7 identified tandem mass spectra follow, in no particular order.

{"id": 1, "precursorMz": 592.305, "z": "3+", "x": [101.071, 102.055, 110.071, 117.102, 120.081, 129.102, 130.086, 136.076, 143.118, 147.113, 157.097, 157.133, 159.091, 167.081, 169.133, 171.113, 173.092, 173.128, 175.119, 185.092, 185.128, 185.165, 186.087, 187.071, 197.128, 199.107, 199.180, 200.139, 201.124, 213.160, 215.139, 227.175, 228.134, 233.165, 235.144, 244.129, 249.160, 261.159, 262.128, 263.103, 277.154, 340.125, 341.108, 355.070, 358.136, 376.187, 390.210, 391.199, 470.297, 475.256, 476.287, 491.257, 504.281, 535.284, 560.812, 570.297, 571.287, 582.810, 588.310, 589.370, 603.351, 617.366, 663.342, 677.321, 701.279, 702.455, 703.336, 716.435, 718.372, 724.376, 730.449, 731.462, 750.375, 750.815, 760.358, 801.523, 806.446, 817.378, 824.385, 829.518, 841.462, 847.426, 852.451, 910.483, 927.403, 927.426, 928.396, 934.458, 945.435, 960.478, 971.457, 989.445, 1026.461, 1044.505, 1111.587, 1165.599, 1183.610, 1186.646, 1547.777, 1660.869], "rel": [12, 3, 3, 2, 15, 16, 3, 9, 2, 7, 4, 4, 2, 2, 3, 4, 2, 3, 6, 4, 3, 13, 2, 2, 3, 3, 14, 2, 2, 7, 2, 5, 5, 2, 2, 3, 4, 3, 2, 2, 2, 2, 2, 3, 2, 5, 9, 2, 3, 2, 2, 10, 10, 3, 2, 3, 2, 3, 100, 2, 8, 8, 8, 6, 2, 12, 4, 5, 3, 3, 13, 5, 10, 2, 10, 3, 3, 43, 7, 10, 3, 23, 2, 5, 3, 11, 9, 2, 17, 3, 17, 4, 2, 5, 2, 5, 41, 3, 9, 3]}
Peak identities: y1 = 175.119, y5 = 535.284, y7 = 663.342, y8 = 750.375, y9 = 847.426, y10 = 934.458, b2 = 261.159, b8 = 841.462, b12 = 1183.610, b7-H2O = 724.376, b9-H2O = 910.483, b12-H2O = 1165.599, a2 = 233.165, imm. H = 110.071, imm. F = 120.081
Candidates, best first:
#1 IFGHSLSVSPSAGSSSVR (0.90)

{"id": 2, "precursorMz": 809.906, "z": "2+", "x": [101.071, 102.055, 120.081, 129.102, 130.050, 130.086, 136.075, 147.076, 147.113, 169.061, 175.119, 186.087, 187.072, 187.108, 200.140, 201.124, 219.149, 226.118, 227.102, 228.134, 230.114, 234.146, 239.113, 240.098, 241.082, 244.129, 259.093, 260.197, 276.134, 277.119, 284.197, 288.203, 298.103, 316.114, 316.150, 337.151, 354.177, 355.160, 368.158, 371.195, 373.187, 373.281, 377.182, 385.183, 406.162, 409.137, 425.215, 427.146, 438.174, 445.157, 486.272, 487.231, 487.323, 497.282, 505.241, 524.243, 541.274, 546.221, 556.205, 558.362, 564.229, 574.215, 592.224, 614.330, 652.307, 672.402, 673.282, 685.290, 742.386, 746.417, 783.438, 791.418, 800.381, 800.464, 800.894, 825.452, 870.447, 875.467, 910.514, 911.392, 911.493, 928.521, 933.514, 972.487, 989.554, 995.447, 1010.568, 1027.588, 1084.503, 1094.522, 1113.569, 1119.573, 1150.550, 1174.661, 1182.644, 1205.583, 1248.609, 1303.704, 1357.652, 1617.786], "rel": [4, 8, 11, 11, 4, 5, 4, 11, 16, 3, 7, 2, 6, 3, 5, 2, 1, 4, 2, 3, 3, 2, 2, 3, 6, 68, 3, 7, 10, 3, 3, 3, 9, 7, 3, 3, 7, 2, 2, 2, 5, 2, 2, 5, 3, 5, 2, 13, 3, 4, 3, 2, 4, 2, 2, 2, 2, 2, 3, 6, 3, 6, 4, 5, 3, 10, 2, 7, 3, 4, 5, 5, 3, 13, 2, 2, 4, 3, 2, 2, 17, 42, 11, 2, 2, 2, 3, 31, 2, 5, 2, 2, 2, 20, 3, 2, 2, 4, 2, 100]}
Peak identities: y1 = 147.113, y2 = 260.197, y3 = 373.281, y4 = 487.323, y5 = 558.362, y6 = 672.402, y7 = 800.464, y8 = 928.521, y9 = 1027.588, y10 = 1174.661, y11 = 1303.704, b2 = 187.072, b3 = 316.114, b4 = 445.157, b5 = 592.224, y1-H2O = 129.102, y1-NH3 = 130.086, y7-NH3 = 783.438, y8-NH3 = 911.493, y9-NH3 = 1010.568, b2-H2O = 169.061, b3-H2O = 298.103, b4-H2O = 427.146, b5-H2O = 574.215, b6-H2O = 673.282, a1 = 102.055, a5 = 564.229, EEF internal = 406.162, imm. Q = 101.071, imm. F = 120.081
Candidates, best first:
#1 EGEEFVQQNANLIK (0.99)

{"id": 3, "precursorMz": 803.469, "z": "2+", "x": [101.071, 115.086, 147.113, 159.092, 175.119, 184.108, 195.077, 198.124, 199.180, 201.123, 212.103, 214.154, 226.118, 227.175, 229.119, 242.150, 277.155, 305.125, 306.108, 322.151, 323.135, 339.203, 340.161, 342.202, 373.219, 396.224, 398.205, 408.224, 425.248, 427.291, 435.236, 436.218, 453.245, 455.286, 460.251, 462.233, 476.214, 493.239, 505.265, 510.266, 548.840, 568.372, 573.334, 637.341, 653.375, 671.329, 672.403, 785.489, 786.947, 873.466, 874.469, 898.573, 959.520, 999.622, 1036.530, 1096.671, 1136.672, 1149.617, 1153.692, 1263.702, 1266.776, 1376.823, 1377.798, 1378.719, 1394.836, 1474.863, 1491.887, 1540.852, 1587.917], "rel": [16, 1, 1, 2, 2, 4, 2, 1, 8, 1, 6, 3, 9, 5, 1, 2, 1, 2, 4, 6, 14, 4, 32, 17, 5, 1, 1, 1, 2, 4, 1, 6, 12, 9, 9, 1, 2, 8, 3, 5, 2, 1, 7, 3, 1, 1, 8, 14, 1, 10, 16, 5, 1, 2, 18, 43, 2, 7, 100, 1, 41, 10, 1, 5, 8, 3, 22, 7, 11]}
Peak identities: y1 = 175.119, y3 = 373.219, y4 = 460.251, y5 = 573.334, y6 = 672.403, y7 = 785.489, y8 = 898.573, y9 = 999.622, y10 = 1096.671, y10^2+ = 548.840, y11 = 1153.692, y12 = 1266.776, y13 = 1394.836, y14 = 1491.887, b2 = 212.103, b3 = 340.161, b4 = 453.245, b5 = 510.266, y11-NH3 = 1136.672, y13-H2O = 1376.823, y13-NH3 = 1377.798, y14-NH3 = 1474.863, b2-NH3 = 195.077, b3-H2O = 322.151, b3-NH3 = 323.135, b4-H2O = 435.236, b4-NH3 = 436.218, b5-NH3 = 493.239, a2 = 184.108, a4 = 425.248, PQ-CO internal = 198.124, IL-CO internal = 199.180, LS internal = 201.123, QL-CO internal = 214.154, PQ internal = 226.118, IL internal = 227.175, QL internal = 242.150, PQL internal = 339.203, PQLG internal = 396.224, TILV internal = 427.291, imm. Q = 101.071
Candidates, best first:
#1 NPQLGPTILVLSPTR (0.99)

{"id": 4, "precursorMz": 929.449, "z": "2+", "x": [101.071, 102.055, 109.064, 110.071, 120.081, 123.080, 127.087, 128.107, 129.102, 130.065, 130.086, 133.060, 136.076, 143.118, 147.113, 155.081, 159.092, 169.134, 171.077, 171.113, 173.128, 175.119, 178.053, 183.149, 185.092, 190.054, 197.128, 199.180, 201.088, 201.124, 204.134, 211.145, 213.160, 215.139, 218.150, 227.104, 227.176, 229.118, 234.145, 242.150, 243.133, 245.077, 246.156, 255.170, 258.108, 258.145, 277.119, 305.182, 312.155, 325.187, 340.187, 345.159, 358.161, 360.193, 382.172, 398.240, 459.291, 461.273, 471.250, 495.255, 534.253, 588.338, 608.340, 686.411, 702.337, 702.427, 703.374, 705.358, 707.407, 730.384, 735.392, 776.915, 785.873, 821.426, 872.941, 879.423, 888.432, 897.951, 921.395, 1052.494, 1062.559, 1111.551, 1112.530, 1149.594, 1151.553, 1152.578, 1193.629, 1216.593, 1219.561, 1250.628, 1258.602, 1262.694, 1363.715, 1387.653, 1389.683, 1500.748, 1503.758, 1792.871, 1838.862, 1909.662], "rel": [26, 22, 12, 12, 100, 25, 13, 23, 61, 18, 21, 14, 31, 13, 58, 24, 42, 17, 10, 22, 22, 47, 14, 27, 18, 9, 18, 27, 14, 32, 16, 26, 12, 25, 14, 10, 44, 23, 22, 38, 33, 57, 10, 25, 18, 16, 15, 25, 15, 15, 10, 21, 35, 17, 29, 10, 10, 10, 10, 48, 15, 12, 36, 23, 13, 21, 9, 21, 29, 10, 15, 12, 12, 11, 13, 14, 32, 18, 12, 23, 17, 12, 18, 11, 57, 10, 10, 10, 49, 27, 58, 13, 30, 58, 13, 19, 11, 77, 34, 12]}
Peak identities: y1 = 147.113, y4 = 459.291, y5 = 588.338, y6 = 735.392, y9 = 1111.551, y10 = 1258.602, y11 = 1387.653, y12 = 1500.748, b2 = 245.077, b3 = 358.161, b4 = 471.250, y1-H2O = 129.102, y1-NH3 = 130.086, y2-NH3 = 258.145, a1 = 102.055, imm. Q = 101.071, imm. F = 120.081
Candidates, best first:
#1 EDIIEFFNDFELAQK (0.98)

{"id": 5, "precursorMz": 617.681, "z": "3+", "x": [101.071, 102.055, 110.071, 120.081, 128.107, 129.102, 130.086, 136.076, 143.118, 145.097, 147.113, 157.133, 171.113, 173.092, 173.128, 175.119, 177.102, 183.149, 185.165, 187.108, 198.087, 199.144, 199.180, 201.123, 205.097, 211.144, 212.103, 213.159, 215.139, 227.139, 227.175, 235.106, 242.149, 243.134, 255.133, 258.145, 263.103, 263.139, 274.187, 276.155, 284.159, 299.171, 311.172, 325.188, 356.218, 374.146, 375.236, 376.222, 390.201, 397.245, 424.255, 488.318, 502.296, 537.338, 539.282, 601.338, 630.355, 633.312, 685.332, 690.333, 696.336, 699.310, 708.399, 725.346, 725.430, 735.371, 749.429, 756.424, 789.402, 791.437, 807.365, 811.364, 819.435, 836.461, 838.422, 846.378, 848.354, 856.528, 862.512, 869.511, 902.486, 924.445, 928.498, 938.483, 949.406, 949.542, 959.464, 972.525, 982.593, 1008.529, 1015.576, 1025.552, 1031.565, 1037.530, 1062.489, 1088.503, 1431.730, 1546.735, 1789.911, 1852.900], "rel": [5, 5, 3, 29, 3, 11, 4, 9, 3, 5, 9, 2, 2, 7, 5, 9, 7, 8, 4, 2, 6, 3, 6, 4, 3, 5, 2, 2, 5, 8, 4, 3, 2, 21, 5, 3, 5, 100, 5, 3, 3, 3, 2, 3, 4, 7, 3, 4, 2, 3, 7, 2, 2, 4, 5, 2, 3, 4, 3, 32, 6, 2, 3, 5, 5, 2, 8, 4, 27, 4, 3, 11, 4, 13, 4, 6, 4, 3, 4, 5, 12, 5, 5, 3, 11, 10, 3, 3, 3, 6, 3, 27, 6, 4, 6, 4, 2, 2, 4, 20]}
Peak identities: y1 = 175.119, y5 = 633.312, y6 = 690.333, y7 = 789.402, y8 = 902.486, y9 = 1015.576, b2 = 212.103, b3 = 325.188, b4 = 424.255, b5 = 537.338, b7 = 708.399, b8 = 836.461, b9 = 949.542, b8-NH3 = 819.435, imm. Q = 101.071
Candidates, best first:
#1 NPLVLNGQLLVGNC[+57.0215]LAR (0.99)

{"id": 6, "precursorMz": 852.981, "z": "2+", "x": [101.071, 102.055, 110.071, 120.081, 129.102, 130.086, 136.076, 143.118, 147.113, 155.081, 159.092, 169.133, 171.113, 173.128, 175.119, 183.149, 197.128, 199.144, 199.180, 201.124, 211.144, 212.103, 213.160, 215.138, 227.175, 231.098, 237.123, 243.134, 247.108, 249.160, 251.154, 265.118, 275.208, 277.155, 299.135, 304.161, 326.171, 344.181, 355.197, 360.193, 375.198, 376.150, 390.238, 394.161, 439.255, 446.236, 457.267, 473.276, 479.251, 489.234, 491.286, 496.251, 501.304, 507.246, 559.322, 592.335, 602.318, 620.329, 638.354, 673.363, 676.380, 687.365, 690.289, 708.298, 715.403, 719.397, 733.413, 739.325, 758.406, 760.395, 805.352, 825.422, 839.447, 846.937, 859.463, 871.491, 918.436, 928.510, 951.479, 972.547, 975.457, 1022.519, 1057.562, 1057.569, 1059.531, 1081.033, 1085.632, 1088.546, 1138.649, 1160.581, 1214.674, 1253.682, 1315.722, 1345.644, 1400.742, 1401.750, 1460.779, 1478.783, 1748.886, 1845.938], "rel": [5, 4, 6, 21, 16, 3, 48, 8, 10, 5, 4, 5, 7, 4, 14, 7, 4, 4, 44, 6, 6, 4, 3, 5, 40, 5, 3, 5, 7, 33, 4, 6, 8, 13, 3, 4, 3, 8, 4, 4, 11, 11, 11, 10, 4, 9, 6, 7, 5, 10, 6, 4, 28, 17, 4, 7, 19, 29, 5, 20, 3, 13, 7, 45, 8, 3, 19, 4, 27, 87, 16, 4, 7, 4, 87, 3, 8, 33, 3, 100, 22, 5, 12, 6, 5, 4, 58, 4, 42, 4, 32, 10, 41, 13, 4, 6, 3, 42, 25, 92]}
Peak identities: y1 = 175.119, y2 = 304.161, y3 = 375.198, y4 = 446.236, y5 = 559.322, y6 = 673.363, y7 = 760.395, y8 = 859.463, y9 = 972.547, y10 = 1085.632, y11 = 1214.674, y12 = 1315.722, y13 = 1478.783, b2 = 227.175, b3 = 390.238, b4 = 491.286, b5 = 620.329, b6 = 733.413, y13-H2O = 1460.779, b4-H2O = 473.276, b5-H2O = 602.318, b6-H2O = 715.403, a2 = 199.180, a5 = 592.335, LV internal = 213.160, EI-CO internal = 215.138, TE internal = 231.098, YT-CO internal = 237.123, EI internal = 243.134, YT-H2O internal = 247.108, IY-CO internal = 249.160, YT internal = 265.118, IY internal = 277.155, TEI-H2O internal = 326.171, TEI internal = 344.181, YTE-H2O internal = 376.150, YTE internal = 394.161, TEIL internal = 457.267, IYTE internal = 507.246, imm. E = 102.055, imm. Y = 136.076
Candidates, best first:
#1 IIYTEILVSNIAAER (0.99)

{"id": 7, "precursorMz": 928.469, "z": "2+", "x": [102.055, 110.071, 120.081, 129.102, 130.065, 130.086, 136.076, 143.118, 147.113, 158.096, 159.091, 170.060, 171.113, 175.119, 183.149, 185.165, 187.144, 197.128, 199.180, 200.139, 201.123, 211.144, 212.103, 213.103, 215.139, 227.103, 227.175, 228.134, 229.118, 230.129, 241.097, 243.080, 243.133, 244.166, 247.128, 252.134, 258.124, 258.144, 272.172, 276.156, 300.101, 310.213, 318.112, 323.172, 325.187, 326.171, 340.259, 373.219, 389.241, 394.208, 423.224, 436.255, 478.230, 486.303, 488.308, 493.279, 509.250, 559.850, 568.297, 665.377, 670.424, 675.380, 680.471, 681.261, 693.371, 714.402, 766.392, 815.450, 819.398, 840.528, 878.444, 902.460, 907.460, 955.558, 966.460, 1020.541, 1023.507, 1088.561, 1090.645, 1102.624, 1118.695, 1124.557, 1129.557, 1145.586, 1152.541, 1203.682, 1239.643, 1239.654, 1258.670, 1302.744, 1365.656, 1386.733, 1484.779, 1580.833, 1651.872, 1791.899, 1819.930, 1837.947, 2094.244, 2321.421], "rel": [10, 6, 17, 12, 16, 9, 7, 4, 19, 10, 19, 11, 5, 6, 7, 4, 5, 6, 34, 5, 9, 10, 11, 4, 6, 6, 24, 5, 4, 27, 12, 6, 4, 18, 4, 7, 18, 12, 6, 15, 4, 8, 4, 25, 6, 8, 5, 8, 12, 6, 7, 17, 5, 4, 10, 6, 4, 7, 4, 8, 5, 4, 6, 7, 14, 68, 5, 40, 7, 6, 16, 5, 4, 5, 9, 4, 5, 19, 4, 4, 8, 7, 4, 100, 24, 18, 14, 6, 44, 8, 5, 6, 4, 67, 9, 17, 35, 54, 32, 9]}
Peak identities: y1 = 147.113, y2 = 244.166, y7 = 819.398, y8 = 966.460, y9 = 1152.541, y11 = 1365.656, b2 = 227.175, y1-H2O = 129.102, y1-NH3 = 130.086, y8-CH4SO = 902.460, b3-H2O = 310.213, a2 = 199.180, imm. E = 102.055, imm. F = 120.081, imm. Y = 136.076, imm. W = 159.091
Candidates, best first:
#1 ILTYNVWFADIEM[+15.9949]PK (0.99)

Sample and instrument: The sample was prepared from Nicotiana benthamiana. The protein sample was treated with trypsin for digestion. Peaks come from MaxQuant's processed lists, in which most multiply charged fragments are given as 1+.